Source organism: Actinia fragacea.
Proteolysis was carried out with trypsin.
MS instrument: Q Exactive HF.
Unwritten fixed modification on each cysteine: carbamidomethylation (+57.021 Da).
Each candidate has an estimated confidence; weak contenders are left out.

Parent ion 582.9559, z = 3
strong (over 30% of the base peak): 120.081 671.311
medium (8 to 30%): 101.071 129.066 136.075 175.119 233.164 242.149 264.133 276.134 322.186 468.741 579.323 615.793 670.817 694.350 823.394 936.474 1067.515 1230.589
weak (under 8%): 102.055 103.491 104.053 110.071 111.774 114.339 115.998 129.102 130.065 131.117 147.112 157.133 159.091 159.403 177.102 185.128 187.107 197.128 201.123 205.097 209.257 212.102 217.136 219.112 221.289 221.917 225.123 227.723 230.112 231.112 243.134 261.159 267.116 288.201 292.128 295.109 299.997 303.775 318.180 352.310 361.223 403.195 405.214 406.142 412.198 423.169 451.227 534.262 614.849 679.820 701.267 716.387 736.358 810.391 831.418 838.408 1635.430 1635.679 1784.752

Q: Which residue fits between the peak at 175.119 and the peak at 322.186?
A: The gap amounts to 147.067; the matching residue is phenylalanine (F) at residue mass 147.068.

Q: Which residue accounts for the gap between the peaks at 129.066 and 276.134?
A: Gap of 147.068 observed, consistent with residue mass 147.068 for phenylalanine (F).

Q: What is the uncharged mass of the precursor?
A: Taking the proton mass 1.00728 off the m/z and then multiplying by 3 gives 1745.846 Da.

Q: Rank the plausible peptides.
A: AGFIQYMLEDKEFR
Conf.: 99%
Next best: n/a

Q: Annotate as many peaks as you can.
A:
* 101.071 = a2+
* 102.055 = Imm-E
* 104.053 = Imm-M
* 120.081 = Imm-F
* 129.066 = b2+
* 136.075 = Imm-Y
* 175.119 = y1+
* 177.102 = internal GF-CO
* 205.097 = internal GF
* 225.123 = internal LE-H2O
* 233.164 = internal FI-CO
* 242.149 = internal IQ
* 243.134 = internal LE
* 261.159 = internal FI
* 264.133 = internal QY-CO
* 267.116 = internal YM-CO
* 276.134 = b3+
* 292.128 = internal QY
* 295.109 = internal YM
* 318.180 = internal GFI
* 322.186 = y2+
* 403.195 = y6-H2O++
* 405.214 = internal IQY
* 412.198 = y6++
* 423.169 = internal QYM
* 451.227 = y3+
* 468.741 = y7++
* 534.262 = y8++
* 579.323 = y4+
* 615.793 = y9++
* 670.817 = y10-H2O++
* 671.311 = y10-NH3++
* 679.820 = y10++
* 694.350 = y5+
* 736.358 = y11++
* 823.394 = y6+
* 838.408 = y13++
* 936.474 = y7+
* 1067.515 = y8+
* 1230.589 = y9+

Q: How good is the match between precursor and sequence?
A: Theoretical m/z 582.9555; mass error +0.7 ppm.

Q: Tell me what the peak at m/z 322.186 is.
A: The signal at m/z 322.186 corresponds to y2+, namely the last 2 residues (FR), charge 1+.